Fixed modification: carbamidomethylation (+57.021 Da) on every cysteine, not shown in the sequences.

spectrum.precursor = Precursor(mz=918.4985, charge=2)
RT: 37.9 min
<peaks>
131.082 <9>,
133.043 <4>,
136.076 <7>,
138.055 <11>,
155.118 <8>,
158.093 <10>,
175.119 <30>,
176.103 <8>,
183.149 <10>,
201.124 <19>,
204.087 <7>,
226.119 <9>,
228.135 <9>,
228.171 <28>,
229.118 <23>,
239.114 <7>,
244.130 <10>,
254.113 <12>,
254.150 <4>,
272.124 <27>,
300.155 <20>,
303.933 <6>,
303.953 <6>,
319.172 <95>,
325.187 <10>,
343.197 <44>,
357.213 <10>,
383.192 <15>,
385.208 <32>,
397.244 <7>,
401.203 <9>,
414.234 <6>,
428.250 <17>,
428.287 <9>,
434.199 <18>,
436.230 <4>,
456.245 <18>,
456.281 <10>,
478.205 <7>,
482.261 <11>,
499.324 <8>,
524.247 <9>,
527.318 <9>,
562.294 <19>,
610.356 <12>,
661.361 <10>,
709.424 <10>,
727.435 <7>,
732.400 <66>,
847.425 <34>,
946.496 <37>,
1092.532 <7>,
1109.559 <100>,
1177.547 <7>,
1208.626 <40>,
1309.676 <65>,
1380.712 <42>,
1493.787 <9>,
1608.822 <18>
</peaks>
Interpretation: VKDLATVYVDAVKDSGR (0.99)
Mods: none
Precursor error: +1.9 ppm
Matched intensity: 81%
Cleavages seen: 14 of 16
Observed mass: 1834.982 Da
Residues whose order the peaks leave open: V1-K2, S15-G16
What each peak is:
- y1, 175.12
- y3, 319.17
- y4, 434.20
- y5, 562.29
- y6, 661.36
- y7, 732.40
- y8, 847.43
- y9, 946.50
- y10, 1109.56
- y11, 1208.63
- y12, 1309.68
- y13, 1380.71
- y14, 1493.79
- y15, 1608.82
- b2, 228.17
- b3, 343.20
- b4, 456.28
- b5, 527.32
- b7, 727.44
- y1-17, 158.09
- y10-17, 1092.53
- b3-18, 325.19
- b6-18, 610.36
- b7-18, 709.42
- a4, 428.29
- a5, 499.32
- TV internal, 201.12
- DL internal, 229.12
- KD internal, 244.13
- DLA internal, 300.16
- KDL internal, 357.21
- VDAV internal, 385.21
- DLAT internal, 401.20
- DAVK internal, 414.23
- KDLA internal, 428.25
- imm Y, 136.08

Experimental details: Sample origin: Equus caballus. Recorded for this sample: material: synovial fluid; health: osteochondrosis; extract: ProteoMiner low-abundance protein enrichment, on-bead tryptic digest. Protease: trypsin. What were the spectra measured on? Q Exactive.